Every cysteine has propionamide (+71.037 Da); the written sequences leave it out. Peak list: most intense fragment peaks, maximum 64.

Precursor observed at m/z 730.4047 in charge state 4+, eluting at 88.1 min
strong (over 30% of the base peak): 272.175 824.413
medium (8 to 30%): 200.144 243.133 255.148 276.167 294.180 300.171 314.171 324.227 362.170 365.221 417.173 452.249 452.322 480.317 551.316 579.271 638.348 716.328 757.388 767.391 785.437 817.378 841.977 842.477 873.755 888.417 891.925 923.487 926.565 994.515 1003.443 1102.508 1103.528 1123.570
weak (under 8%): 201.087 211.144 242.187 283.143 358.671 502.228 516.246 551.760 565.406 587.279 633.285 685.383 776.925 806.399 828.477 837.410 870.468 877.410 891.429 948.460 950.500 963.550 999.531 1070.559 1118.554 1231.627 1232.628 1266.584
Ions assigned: y2 +FK at 294.180, y3 +A at 365.221, y4 +S at 452.249, y5 +V at 551.316, y6 +S at 638.348, y7 +E at 767.391, y8 +G at 824.413, y9 +V at 923.487, y10 +A at 994.515, y11 +E at 1123.570, b2 +IK at 242.187, b4 +PL at 452.322, b5 +L at 565.406, b8 +PYT at 926.565, b15^2 at 785.437, b16^2 +I at 841.977, y8-18 at 806.399, b15-17^2 at 776.925, internal EA at 201.087, internal PL at 211.144, internal IE at 243.133, internal IEA at 314.171, internal PLL at 324.227, internal PYT at 362.170, internal PGFD at 417.173, internal PYTPG at 516.246, internal PGFDVA at 587.279, b16^2 M+1 at 842.477
Rank 1: IKPLLPYTPGFDVAGIIEAVGESVSAFK
Chance of being right: 99%
Modifications: none | Monoisotopic mass: 2917.5841 Da | Error: +1.9 ppm | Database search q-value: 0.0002 | Neutral mass: 2917.590 Da | Cleavage: one end was not made by the enzyme

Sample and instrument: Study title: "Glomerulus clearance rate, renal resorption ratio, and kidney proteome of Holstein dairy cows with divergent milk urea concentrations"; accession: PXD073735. Taxonomy: Bos taurus. Sample conditions: strain: German Holstein; material: kidney cortex and medulla; medium: total mixed ration, 15% crude protein. Proteolysis: trypsin. Measurements were performed with Q Exactive HF as the instrument.